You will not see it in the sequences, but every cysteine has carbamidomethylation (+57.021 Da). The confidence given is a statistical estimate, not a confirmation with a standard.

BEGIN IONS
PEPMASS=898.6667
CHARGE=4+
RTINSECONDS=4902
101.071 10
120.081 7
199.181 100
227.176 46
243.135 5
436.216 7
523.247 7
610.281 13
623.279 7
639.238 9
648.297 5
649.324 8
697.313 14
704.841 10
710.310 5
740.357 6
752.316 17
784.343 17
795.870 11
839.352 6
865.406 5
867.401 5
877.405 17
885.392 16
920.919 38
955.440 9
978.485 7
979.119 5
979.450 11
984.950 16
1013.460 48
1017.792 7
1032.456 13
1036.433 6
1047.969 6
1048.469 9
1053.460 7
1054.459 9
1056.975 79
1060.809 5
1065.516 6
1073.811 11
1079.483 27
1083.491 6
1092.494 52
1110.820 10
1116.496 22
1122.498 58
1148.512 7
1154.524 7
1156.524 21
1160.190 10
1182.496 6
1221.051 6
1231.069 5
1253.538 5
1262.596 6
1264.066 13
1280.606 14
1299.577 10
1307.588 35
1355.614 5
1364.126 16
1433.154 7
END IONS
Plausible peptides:
- LLEGEDAHLSSQQASGQSYSSREVFTSSSSSSSR 99%
Elemental formula: C146H231N45O61
Precursor error: +0.6 ppm
Intensity explained: 82%
Bond coverage: 24 of 33
Protein match: Keratin, type I cytoskeletal 16 (KRT16, P08779)
Precursor neutral mass: 3590.638 Da
Peak annotations:
y4	436.216
y5	523.247
y6	610.281
y7	697.313
y8	784.343
y9	885.392
y10	1032.456
y15^2	795.870
y16^2	877.405
y17^2	920.919
y18^2	984.950
y19^2	1013.460
y20^2	1056.975
y21^2	1092.494
y22^2	1156.524
y24^2	1264.066
y25^2	1307.588
y26^2	1364.126
y27^3	955.440
y28^3	979.119
y31^3	1079.483
y32^3	1122.498
y33^3	1160.190
b2	227.176
b8	865.406
b9	978.485
b10	1065.516
b12	1280.606
b13^2	704.841
b14^2	740.357
b23^2	1231.069
y20-H2O^2	1047.969
y20-NH3^2	1048.469
y21-H2O^2	1083.491
y26-NH3^2	1355.614
b12-H2O	1262.596
b17-H2O^2	867.401
a2	199.181
internal LE	243.135
immonium Q	101.071
immonium F	120.081
y28^3 13C	979.450

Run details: The sample is from Homo sapiens. The protease here was trypsin. The method of fragmentation was HCD.